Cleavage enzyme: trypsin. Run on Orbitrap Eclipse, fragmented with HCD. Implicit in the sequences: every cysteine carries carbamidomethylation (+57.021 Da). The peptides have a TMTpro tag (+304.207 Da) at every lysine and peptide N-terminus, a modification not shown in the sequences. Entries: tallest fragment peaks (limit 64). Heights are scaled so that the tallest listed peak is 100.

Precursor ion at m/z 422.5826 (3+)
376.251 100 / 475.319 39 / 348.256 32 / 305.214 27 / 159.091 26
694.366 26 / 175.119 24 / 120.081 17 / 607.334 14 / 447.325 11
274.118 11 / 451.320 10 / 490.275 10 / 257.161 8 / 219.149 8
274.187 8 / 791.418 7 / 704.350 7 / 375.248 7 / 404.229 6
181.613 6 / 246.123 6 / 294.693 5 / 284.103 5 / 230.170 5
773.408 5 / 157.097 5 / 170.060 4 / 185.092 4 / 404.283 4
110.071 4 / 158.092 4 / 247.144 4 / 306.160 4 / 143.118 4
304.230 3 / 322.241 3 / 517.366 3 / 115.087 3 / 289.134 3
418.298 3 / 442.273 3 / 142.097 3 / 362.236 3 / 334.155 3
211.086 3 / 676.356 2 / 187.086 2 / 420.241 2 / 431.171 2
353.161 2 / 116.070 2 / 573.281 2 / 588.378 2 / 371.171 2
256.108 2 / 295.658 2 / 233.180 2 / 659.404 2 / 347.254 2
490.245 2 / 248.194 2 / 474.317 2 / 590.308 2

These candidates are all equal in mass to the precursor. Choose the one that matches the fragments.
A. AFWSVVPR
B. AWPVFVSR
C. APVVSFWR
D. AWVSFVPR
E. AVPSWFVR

Option E: AVPSWFVR.

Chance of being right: 0.99
Annotation: 120.08 is imm(F) | 157.10 is internal PS-CO | 158.09 is y1-NH3 | 159.09 is imm(W) | 175.12 is y1 | 185.09 is internal PS | 219.15 is internal FV-CO | 246.12 is internal SW-CO | 247.14 is internal FV | 256.11 is internal SW-H2O | 257.16 is y2-NH3 | 274.12 is internal SW | 274.19 is y2 | 295.66 is y4-NH3²⁺ | 305.21 is whole tag | 306.16 is internal WF-CO | 334.16 is internal WF | 348.26 is a1 | 353.16 is internal PSW-H2O | 371.17 is internal PSW | 376.25 is b1 | 404.23 is y3-NH3 | 447.33 is a2 | 475.32 is b2 | 590.31 is y4-NH3 | 607.33 is y4 | 659.40 is b4 | 676.36 is y5-H2O | 694.37 is y5 | 773.41 is y6-H2O | 791.42 is y6